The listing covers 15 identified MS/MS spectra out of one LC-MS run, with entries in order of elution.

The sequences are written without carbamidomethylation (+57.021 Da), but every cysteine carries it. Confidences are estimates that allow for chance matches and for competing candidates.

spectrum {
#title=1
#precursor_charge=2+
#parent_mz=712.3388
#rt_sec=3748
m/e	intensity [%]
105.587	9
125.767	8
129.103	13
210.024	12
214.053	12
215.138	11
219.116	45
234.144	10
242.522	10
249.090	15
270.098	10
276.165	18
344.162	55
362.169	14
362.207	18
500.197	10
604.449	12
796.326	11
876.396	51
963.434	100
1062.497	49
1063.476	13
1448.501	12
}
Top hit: ITM[Oxidation]VSGGDGEVGASK 0.90
Theoretical neutral mass: 1422.6661 Da
Order not fixed by the main ion series: I1-T2, G6-V11, G12-A13, S14-K15
Identified fragments:
- 234.14: y2 +SK
- 362.21: y4 +GA
- 876.40: y10
- 963.43: y11 +S
- 215.14: b2 +IT
- 362.17: b3 +M[Oxidation]
- 1062.50: b11
- 129.10: y1-H2O
- 344.16: b3-H2O
- 249.09: int(TM[Oxidation])

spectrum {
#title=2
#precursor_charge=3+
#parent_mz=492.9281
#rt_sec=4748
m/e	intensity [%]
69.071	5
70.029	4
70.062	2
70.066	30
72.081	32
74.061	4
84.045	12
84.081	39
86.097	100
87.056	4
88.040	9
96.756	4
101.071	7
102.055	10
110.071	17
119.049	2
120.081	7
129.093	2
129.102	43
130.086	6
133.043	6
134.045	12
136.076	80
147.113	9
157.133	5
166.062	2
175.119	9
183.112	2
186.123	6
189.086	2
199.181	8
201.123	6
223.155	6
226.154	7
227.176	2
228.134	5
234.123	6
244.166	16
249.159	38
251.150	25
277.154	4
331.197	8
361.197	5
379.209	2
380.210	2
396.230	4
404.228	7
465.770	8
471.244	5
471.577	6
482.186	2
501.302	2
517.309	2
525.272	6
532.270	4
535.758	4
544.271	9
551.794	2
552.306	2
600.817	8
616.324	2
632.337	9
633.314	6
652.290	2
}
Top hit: YIINNDKDAVSPK 0.99
Theoretical neutral mass: 1475.7620 Da
Order not fixed by the main ion series: Y1-I2, N4-K7, A9-V10
Identified fragments:
- 147.11: y1 +K
- 74.06: y1²⁺
- 244.17: y2 +P
- 331.20: y3 +S
- 501.30: y5 +AV
- 616.32: y6 +D
- 544.27: y10²⁺
- 600.82: y11²⁺ +I
- 277.15: b2 +YI
- 129.10: y1-H2O
- 130.09: y1-NH3
- 226.15: y2-H2O
- 535.76: y10-NH3²⁺
- 249.16: a2
- 199.18: int(II-CO)
- 227.18: int(II)
- 228.13: int(IN)
- 70.07: immonium P
- 72.08: immonium V
- 84.08: immonium K-NH3
- 86.10: immonium L/I
- 87.06: immonium N
- 88.04: immonium D
- 136.08: immonium Y

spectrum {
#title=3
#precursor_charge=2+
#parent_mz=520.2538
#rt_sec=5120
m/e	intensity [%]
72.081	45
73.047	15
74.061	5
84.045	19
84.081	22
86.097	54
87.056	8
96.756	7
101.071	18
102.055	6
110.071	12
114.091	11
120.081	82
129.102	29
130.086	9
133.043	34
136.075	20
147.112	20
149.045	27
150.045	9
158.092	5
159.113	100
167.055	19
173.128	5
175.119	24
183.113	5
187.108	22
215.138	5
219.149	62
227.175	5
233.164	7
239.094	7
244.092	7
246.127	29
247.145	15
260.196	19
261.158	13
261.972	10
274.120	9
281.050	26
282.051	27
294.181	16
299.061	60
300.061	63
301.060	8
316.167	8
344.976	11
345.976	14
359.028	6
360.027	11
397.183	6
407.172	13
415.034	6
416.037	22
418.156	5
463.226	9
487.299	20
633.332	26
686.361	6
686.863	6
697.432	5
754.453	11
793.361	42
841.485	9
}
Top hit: FVCLGGSSGR 0.90
Theoretical neutral mass: 1038.4917 Da
Order not fixed by the main ion series: F1-V2, L4-G5, G6-G9
Identified fragments:
- 175.12: y1 +R
- 463.23: y5
- 633.33: y7 +LG
- 793.36: y8 +C
- 397.18: y8²⁺
- 247.15: b2 +FV
- 407.17: b3 +C
- 158.09: y1-NH3
- 219.15: a2
- 72.08: immonium V
- 86.10: immonium L/I
- 120.08: immonium F
- 133.04: immonium C(cam)
Likely also present: SVSSQDLSGPIPSKR [z=3] - b2 187.11, y4 487.30, y6 697.43, y7 754.45, y8 841.49

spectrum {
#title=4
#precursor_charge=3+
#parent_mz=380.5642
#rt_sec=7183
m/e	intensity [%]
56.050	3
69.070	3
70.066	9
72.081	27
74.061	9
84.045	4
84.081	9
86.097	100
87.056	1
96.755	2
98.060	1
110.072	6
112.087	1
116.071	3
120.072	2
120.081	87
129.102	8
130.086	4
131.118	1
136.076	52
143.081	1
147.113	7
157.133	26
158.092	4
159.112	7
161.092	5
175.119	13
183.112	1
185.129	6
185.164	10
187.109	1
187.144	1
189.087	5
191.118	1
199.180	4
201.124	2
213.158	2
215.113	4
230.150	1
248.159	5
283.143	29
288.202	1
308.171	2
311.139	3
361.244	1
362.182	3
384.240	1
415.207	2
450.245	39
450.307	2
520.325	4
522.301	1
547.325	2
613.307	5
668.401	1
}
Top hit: ALTSVGLHLTK 0.98
Theoretical neutral mass: 1138.6710 Da
Order not fixed by the main ion series: A1-L2, T3-S4, G6-H8
Identified fragments:
- 147.11: y1 +K
- 74.06: y1²⁺
- 248.16: y2 +T
- 361.24: y3 +L
- 668.40: y6 +GLH
- 384.24: y7²⁺ +V
- 185.13: b2 +AL
- 129.10: y1-H2O
- 130.09: y1-NH3
- 230.15: y2-H2O
- 116.07: y2-NH3²⁺
- 157.13: a2
- 308.17: int(GLH)
- 72.08: immonium V
- 84.08: immonium K-NH3
- 86.10: immonium L/I
- 110.07: immonium H

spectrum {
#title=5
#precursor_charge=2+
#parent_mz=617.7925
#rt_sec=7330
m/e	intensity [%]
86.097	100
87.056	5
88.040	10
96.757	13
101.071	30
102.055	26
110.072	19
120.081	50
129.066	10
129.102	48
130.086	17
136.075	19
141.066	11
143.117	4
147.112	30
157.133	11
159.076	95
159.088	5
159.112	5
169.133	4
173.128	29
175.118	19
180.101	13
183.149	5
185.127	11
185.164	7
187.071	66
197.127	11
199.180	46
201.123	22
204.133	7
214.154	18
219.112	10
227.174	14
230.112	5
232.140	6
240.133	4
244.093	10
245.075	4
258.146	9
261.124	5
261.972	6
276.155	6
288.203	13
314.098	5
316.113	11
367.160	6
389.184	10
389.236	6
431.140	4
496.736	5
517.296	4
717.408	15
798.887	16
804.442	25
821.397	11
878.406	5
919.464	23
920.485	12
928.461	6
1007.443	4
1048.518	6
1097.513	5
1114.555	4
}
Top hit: DAEDSVTQLEK 0.99
Theoretical neutral mass: 1233.5725 Da
Order not fixed by the main ion series: D1-A2, V6-T7
Identified fragments:
- 147.11: y1 +K
- 276.16: y2 +E
- 389.24: y3 +L
- 517.30: y4 +Q
- 717.41: y6 +VT
- 804.44: y7 +S
- 919.46: y8 +D
- 1048.52: y9 +E
- 187.07: b2 +DA
- 316.11: b3 +E
- 431.14: b4 +D
- 129.10: y1-H2O
- 130.09: y1-NH3
- 258.15: y2-H2O
- 88.04: a1
- 159.08: a2
- 173.13: int(VT-CO)
- 201.12: int(VT)
- 230.11: int(TQ)
- 245.08: int(ED)
- 86.10: immonium L/I
- 101.07: immonium Q
- 102.06: immonium E

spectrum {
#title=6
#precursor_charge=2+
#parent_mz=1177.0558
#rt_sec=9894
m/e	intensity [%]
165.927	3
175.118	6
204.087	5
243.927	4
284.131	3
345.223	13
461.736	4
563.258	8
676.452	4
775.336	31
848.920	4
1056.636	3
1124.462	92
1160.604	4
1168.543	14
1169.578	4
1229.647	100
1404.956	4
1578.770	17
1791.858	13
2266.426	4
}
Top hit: YRNEPDSFDPAINSATTEAVR 0.90
Theoretical neutral mass: 2352.0982 Da
Order not fixed by the main ion series: Y1-E4, P5-D6, S7-D9, P10-E18, A19-V20
Identified fragments:
- 175.12: y1 +R
- 345.22: y3 +AV
- 1229.65: y12
- 1578.77: y15 +SFD
- 563.26: b4
- 775.34: b6 +PD
- 1124.46: b9 +SFD
- 1168.54: precursor-NH3²⁺

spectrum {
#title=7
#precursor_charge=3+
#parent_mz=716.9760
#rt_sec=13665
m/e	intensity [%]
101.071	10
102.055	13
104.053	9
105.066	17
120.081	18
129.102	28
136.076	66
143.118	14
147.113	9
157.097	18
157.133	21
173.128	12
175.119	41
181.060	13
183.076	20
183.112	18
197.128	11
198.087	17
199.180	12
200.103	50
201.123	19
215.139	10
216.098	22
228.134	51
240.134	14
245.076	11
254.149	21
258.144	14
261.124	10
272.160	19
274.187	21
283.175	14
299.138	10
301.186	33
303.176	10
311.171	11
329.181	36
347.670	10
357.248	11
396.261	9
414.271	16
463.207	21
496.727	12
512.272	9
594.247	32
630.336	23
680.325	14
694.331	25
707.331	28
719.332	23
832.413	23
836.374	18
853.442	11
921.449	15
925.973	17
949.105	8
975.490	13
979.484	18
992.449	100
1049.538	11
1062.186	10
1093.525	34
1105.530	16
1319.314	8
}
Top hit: YYGGNQCIDEIELMCQR 0.90
Theoretical neutral mass: 2147.9074 Da
Order not fixed by the main ion series: Y1-I11
Identified fragments:
- 175.12: y1 +R
- 303.18: y2 +Q
- 463.21: y3 +C
- 594.25: y4 +M
- 707.33: y5 +L
- 836.37: y6 +E
- 299.14: a2
- 101.07: immonium Q
- 102.06: immonium E
- 104.05: immonium M
- 136.08: immonium Y

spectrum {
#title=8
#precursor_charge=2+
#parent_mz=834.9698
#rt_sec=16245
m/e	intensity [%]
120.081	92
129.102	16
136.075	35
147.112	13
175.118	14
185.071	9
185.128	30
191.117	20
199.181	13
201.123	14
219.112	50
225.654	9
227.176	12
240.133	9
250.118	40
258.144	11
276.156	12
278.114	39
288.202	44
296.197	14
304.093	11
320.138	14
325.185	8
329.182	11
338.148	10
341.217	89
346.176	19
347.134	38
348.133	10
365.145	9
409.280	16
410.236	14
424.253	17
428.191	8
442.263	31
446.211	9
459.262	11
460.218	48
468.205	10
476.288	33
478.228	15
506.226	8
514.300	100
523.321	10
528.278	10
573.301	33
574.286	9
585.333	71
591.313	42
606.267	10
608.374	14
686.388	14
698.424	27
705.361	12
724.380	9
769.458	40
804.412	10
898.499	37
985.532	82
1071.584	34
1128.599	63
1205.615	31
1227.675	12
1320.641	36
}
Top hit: LAVSAVGPVAVGMDAALK 0.90
Theoretical neutral mass: 1667.9280 Da
Order not fixed by the main ion series: L1-A2, V3-A5, P8-V11, G12-L17
Identified fragments:
- 147.11: y1 +K
- 705.36: y7
- 1071.58: y11
- 1128.60: y12 +G
- 1227.68: y13 +V
- 185.13: b2 +LA
- 442.26: b5 +VSA
- 129.10: y1-H2O
- 424.25: b5-H2O
- 523.32: b6-H2O
Likely also present: FAMDGYSEALAPELR [z=2] - y1 175.12, b2 219.11, y2 288.20, y4 514.30, y5 585.33, y7 769.46, y8 898.50, y9 985.53, y11 1205.62, y12 1320.64

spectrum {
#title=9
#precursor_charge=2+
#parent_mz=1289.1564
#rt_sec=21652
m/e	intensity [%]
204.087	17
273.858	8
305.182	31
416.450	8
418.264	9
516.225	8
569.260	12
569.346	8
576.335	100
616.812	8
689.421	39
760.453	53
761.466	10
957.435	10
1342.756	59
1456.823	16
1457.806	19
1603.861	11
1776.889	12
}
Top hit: SIEEGAQSATFNPSGDLIAIGTITGK 0.90
Theoretical neutral mass: 2576.2970 Da
Order not fixed by the main ion series: S1-G5, A6-T10, P13-I18, G21-T22, T24-K26
Identified fragments:
- 305.18: y3 +TGK
- 418.26: y4 +I
- 576.34: y6 +GT
- 689.42: y7 +I
- 760.45: y8 +A
- 1342.76: y14
- 1456.82: y15 +N
- 1603.86: y16 +F
- 516.23: b5
- 569.26: b6-H2O
- 957.44: b10-NH3

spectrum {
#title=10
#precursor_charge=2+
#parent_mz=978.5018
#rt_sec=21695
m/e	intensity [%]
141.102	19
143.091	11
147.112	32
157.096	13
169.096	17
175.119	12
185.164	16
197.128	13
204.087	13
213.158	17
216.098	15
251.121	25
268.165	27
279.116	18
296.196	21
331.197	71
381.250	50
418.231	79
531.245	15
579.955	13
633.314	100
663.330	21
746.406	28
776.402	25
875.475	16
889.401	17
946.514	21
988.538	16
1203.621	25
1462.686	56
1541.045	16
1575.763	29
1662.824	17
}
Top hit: APVLIDDDEIVIAGISCR 0.90
Theoretical neutral mass: 1955.0034 Da
Order not fixed by the main ion series: A1-P2, D6-I10, A13-C17
Identified fragments:
- 175.12: y1 +R
- 663.33: y6
- 776.40: y7 +I
- 875.48: y8 +V
- 1462.69: y13
- 1575.76: y14 +I
- 169.10: b2 +AP
- 268.17: b3 +V
- 381.25: b4 +L
- 141.10: a2

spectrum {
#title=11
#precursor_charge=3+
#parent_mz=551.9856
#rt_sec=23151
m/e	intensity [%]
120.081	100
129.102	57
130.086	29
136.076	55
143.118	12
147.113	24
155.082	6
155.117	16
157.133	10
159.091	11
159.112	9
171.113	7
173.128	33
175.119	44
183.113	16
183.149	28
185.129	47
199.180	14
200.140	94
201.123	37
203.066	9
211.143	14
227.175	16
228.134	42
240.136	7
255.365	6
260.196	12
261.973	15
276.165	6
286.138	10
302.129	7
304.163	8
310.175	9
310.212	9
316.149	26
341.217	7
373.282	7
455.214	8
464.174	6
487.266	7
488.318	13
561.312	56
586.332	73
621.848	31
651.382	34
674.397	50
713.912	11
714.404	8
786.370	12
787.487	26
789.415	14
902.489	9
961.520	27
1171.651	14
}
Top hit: NLLAAPIEDSKELLK 0.99
Theoretical neutral mass: 1652.9349 Da
Order not fixed by the main ion series: N1-L2, P6-I7, E8-E12
Identified fragments:
- 147.11: y1 +K
- 260.20: y2 +L
- 373.28: y3 +L
- 961.52: y8
- 1171.65: y10 +PI
- 586.33: y10²⁺
- 621.85: y11²⁺ +A
- 713.91: y13²⁺ +LA
- 228.13: b2 +NL
- 341.22: b3 +L
- 129.10: y1-H2O
- 130.09: y1-NH3
- 200.14: a2
- 240.14: int(AAP)
- 455.21: int(PIED)

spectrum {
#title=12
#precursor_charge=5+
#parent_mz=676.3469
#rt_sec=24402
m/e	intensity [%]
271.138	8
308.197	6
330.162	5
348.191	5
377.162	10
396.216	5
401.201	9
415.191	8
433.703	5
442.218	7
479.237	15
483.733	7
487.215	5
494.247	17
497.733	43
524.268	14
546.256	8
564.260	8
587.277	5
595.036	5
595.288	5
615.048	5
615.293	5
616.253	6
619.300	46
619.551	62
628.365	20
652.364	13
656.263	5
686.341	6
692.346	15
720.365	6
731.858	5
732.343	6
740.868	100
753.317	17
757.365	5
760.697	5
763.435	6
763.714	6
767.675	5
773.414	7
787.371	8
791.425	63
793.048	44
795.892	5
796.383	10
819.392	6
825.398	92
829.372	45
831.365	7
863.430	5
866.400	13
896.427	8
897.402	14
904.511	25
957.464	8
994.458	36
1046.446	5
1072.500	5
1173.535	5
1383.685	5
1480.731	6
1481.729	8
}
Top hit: VKSELAYLPPYEEHLQPPLTDKPCRPNW 0.90
Theoretical neutral mass: 3376.6914 Da
Order not fixed by the main ion series: V1-A6, Y11-Q16, P18-L19, P23-W28
Identified fragments:
- 829.37: y6
- 415.19: y6²⁺
- 957.46: y7 +K
- 479.24: y7²⁺
- 1072.50: y8 +D
- 1173.54: y9 +T
- 587.28: y9²⁺
- 1383.69: y11 +PL
- 692.35: y11²⁺
- 1480.73: y12 +P
- 740.87: y12²⁺
- 494.25: y12³⁺
- 760.70: y18³⁺
- 793.05: y19³⁺ +P
- 825.40: y20³⁺ +P
- 628.37: b6
- 791.43: b7 +Y
- 396.22: b7²⁺
- 904.51: b8 +L
- 731.86: y12-H2O²⁺
- 795.89: y13-H2O²⁺
- 796.38: y13-NH3²⁺
- 773.41: b7-H2O
- 763.44: a7
- 308.20: int(LPP)
- 330.16: int(SEL)
- 348.19: int(LAY)
- 401.20: int(SELA)
- 487.22: int(PPYE)
- 524.27: int(PPLTD)
- 652.36: int(PPLTDK)
- 656.26: int(PYEEH)
- 753.32: int(PPYEEH)
- 1481.73: y12 M+1

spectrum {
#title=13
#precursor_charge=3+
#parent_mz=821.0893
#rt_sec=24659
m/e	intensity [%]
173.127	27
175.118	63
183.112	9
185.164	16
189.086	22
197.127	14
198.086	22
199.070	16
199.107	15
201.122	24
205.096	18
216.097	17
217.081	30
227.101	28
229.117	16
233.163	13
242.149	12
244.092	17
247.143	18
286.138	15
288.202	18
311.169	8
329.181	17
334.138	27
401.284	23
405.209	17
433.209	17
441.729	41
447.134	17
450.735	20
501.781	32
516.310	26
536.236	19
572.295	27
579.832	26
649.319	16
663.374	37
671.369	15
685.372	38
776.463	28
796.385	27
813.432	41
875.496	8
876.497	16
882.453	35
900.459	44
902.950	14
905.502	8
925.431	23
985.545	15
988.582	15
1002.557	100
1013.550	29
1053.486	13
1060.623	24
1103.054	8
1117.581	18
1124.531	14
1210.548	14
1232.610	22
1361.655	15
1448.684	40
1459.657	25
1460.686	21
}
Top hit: NTLVAAGAGGQVLVFELSEEATER 0.90
Theoretical neutral mass: 2460.2496 Da
Order not fixed by the main ion series: N1-T2, V4-A8, G9-V14, F15-A21, T22-E23
Identified fragments:
- 175.12: y1 +R
- 405.21: y3 +TE
- 1210.55: y10
- 882.45: y16²⁺
- 216.10: b2 +NT
- 329.18: b3 +L
- 198.09: b2-H2O
- 199.07: b2-NH3
- 311.17: b3-H2O
Likely also present: FGEVFVSLQSNEAQEFLEEMK [z=3] - b2 205.10, b3 334.14, b4 433.21, y4 536.24, y5 649.32, y6 796.39, y7 925.43, y8 1053.49, y9 1124.53

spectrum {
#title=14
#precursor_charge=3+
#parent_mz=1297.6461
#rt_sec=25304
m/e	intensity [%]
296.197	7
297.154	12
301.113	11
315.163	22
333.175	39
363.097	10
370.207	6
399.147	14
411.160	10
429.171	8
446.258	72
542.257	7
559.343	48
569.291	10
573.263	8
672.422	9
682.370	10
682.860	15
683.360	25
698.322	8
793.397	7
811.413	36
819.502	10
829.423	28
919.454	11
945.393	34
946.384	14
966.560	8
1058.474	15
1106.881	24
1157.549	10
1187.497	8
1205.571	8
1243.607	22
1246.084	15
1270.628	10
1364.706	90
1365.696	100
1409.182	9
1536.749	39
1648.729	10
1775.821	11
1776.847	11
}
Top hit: LTVADSLEPAQFEENEIVIQQGDPGEDFFIILEGK 0.90
Theoretical neutral mass: 3889.9149 Da
Order not fixed by the main ion series: L1-E8, P9-Q21, G22-D23, P24-D27, E33-K35
Identified fragments:
- 333.18: y3 +EGK
- 446.26: y4 +L
- 559.34: y5 +I
- 672.42: y6 +I
- 819.50: y7 +F
- 966.56: y8 +F
- 1364.71: y12
- 682.86: y12²⁺
- 1536.75: y14 +GD
- 829.42: b8
- 315.16: y3-H2O
- 1775.82: y16-NH3
- 296.20: b3-H2O
- 569.29: b6-H2O
- 682.37: b7-H2O
- 811.41: b8-H2O
- 297.15: int(PAQ)
- 301.11: int(QGD)
- 370.21: int(IQQ)
- 399.15: int(DPGE)
- 429.17: int(QQGD)
- 573.26: int(PAQFE)

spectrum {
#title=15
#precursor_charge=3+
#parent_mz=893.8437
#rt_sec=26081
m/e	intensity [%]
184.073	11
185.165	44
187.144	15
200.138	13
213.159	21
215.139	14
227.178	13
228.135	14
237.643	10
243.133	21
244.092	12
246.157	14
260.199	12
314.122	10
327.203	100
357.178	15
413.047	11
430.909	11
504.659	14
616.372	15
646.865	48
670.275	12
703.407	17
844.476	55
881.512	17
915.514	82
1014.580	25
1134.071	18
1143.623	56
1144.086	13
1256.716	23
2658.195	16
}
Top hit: IVNIVDNISQLTILEVADLNELLK 0.90
Theoretical neutral mass: 2678.5106 Da
Order not fixed by the main ion series: I1-V2, I4-I8, S9-I13, D18-L19, N20-E21, L23-K24
Identified fragments:
- 260.20: y2 +LK
- 187.14: y3²⁺ +L
- 616.37: y5 +NE
- 844.48: y7 +DL
- 915.51: y8 +A
- 1014.58: y9 +V
- 1143.62: y10 +E
- 1256.72: y11 +L
- 213.16: b2 +IV
- 327.20: b3 +N
- 881.51: b8
- 185.17: a2
- 200.14: int(NI-CO)
- 215.14: int(LT)
- 228.14: int(NI)
- 243.13: int(LE)
- 244.09: int(NE)
- 357.18: int(LNE)

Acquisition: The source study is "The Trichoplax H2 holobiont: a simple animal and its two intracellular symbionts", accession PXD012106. Source species: Trichoplax sp. H2. The sample: material: whole animals. The peptides come from proteins digested with trypsin. For these measurements the instrument was Q Exactive and fragmentation was done by HCD.